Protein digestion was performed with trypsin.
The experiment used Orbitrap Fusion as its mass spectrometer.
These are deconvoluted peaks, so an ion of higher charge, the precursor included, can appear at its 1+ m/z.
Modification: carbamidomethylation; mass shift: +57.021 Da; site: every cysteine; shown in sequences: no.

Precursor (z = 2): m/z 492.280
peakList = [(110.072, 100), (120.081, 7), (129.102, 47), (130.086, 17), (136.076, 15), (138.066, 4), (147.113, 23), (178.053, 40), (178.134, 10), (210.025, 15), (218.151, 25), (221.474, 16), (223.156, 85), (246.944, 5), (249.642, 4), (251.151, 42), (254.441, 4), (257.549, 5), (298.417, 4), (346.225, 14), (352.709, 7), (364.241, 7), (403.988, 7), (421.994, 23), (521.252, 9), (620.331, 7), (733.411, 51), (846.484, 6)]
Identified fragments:
m/z 147.11: y(1)
m/z 218.15: y(2)
m/z 521.25: y(5)
m/z 620.33: y(6)
m/z 733.41: y(7)
m/z 846.48: y(8)
m/z 251.15: b(2)
m/z 364.24: b(3)
m/z 129.10: y(1)-H2O
m/z 130.09: y(1)-NH3
m/z 346.23: b(3)-H2O
m/z 223.16: a(2)
m/z 110.07: imm(H)
Sequence: HILVSSEAK
ID confidence: 99%
PTMs: none
Cleavages seen: 6 of 8